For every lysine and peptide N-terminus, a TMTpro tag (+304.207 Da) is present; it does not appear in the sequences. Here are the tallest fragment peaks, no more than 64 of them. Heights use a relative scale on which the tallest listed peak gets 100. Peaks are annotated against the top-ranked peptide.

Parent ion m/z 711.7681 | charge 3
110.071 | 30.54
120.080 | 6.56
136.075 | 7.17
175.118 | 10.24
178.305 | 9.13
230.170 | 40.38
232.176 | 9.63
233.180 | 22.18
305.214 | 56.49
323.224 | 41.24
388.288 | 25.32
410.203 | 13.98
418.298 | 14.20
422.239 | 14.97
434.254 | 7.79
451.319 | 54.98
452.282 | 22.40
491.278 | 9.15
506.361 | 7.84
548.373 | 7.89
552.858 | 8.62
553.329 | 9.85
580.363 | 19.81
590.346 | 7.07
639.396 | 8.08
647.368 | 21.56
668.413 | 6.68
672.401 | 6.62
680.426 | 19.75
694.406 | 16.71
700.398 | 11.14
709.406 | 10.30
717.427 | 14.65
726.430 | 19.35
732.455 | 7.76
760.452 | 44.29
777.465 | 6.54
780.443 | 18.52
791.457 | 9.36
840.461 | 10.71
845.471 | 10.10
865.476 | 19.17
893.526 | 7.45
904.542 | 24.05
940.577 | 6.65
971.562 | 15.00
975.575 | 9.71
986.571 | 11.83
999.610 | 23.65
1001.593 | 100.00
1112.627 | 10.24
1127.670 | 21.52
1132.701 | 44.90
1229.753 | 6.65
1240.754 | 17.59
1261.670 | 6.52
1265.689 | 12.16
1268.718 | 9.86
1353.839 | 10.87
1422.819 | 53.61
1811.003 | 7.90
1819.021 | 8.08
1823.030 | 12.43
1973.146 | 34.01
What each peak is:
451.319,y1
580.363,y2
694.406,y3
904.542,y5
1001.593,y6
452.282,b1
553.329,b2
700.398,b3
1132.701,b4
1229.753,b5
777.465,b8^2+
672.401,a3
422.239,int PPIN
120.080,Imm-F
305.214,tag ion
Candidate: FTFKPPINEK - 0.99
Molecular formula: C83[13C]21H164N16[15N]6O24; Mass error: +0.4 ppm; Measured neutral mass: 2132.282 Da; Order not shown by the fragments: P6-I7

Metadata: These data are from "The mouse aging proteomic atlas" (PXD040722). Sample source (organism): Mus musculus. Sample details: strain: C57BL/6J; genotype: wild type; mixed in run: ages 6, 15, 24 and 30 months. The proteins were cleaved with trypsin. Spectra were acquired on Orbitrap Fusion Lumos.